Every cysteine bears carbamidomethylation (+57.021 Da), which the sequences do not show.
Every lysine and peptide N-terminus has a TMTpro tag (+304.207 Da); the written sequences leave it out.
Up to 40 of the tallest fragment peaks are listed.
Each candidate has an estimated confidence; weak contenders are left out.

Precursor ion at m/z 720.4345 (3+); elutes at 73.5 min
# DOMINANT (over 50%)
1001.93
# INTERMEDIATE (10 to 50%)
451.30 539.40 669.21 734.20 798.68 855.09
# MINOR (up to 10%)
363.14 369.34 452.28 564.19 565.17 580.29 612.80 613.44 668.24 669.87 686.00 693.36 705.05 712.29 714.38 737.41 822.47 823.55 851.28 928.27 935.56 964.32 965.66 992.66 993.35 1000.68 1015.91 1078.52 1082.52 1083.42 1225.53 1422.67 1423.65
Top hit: KPQDFLEELK (confident, 99%)
Molecular formula: C81[13C]21H166N16[15N]6O27
Theoretical neutral mass: 2158.2819 Da
Intensity explained: 49%
Cleavages seen: 7 of 9
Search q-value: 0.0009
Source protein: Thrombospondin-4 (THBS4, P35443)
Species: Homo sapiens
Order taken from the database: P2-D4
Assignments:
b1 2+: 369.34
y1: 451.30
y1 M+1: 452.28
b4 2+: 539.40
y2: 564.19
y2 M+1: 565.17
b5 2+: 612.80
b6 2+: 669.21
y3: 693.36
y9 2+: 712.29
parent-H2O 3+: 714.38
b7 2+: 734.20
b1: 737.41
b8 2+: 798.68
y4: 822.47
y4 M+1: 823.55
b9 2+: 855.09
y5: 935.56
y6: 1082.52
y9: 1422.67

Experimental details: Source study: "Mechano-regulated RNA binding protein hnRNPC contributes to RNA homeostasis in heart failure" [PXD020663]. The biological source of the sample is Homo sapiens. The study asks how extracellular matrix remodelling in heart failure changes the RNA-binding protein hnRNPC, its localisation to the sarcomeric Z-disk, and alternative splicing. The proteomics part uses hnRNPC immunoprecipitation and TMT-labelled quantitative proteomics. Enzyme: trypsin. Fragment spectra were generated by CID and measured on Orbitrap Fusion Lumos. Fragments were measured at unit resolution, so match them within 0.5 m/z.